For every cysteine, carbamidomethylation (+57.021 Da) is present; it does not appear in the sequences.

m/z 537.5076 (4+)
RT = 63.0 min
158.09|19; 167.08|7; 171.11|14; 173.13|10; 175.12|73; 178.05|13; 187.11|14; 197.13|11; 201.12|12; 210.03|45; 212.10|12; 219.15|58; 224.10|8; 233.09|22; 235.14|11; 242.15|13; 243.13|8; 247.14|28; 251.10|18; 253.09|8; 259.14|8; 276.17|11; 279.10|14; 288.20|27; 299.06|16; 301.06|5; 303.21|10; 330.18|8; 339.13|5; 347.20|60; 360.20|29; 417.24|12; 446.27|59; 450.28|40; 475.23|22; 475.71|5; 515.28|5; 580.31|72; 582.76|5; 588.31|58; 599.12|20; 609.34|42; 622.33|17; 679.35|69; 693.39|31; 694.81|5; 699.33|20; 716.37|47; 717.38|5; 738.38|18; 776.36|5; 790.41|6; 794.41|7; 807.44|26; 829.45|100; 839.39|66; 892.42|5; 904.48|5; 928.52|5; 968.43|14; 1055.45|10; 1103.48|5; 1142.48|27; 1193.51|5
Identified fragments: y1-NH3 at 158.09; y1 at 175.12; a2 at 251.10; b2 at 279.10; y2 at 303.21; y3 at 450.28; y8-H2O(2+) at 475.71; y5 at 622.33; y6 at 679.35; y14-H2O(2+) at 776.36; y7 at 839.39; y8 at 968.43; y9 at 1055.45; y10 at 1142.48
Sequences that fit:
- YDVSLKDAISSECGGDFKR: 0.99
Elemental formula: C91H143N25O33S
Calculated mass: 2146.0001 Da
Explained intensity: 27%
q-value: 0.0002
Precursor neutral mass: 2146.001 Da
Order not shown by the fragments: Y1-D2, V3-I9, G15-D16

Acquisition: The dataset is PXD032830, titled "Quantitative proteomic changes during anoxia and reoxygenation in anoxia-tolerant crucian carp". The sample: organism: Carassius carassius. Digestion: trypsin. For these measurements the instrument was Q Exactive.